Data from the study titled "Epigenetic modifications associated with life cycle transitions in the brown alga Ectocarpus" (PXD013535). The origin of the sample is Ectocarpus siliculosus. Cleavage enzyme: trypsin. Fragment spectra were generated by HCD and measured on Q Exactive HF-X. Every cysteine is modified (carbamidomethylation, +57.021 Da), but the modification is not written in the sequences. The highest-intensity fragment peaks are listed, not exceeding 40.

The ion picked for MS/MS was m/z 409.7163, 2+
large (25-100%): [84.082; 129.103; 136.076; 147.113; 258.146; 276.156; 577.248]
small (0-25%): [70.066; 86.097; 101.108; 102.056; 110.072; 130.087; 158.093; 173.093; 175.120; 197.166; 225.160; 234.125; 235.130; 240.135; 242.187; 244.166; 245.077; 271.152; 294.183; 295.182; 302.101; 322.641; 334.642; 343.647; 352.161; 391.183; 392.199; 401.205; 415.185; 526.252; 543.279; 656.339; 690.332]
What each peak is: y1 +K (147.113); y2 +E (276.156); y3 +D (391.183); y5 +GE (577.248); y6 +L (690.332); b2 +KL (242.187); b5 +GED (543.279); y1-H2O (129.103); y1-NH3 (130.087); y2-H2O (258.146); b2-NH3 (225.160); b5-NH3 (526.252); a1 (101.108); precursor-NH3++ (401.205); GED internal (302.101); LGED internal (415.185); Imm-K-NH3 (84.082); Imm-L/I (86.097); Imm-E (102.056)
Best candidate: KLGEDEK - 99%
Theoretical neutral mass: 817.4181 Da
Explained intensity: 71%
Taxon: Ectocarpus siliculosus
Specificity: one end was not made by the enzyme
Residues the ladder does not order: G3-E4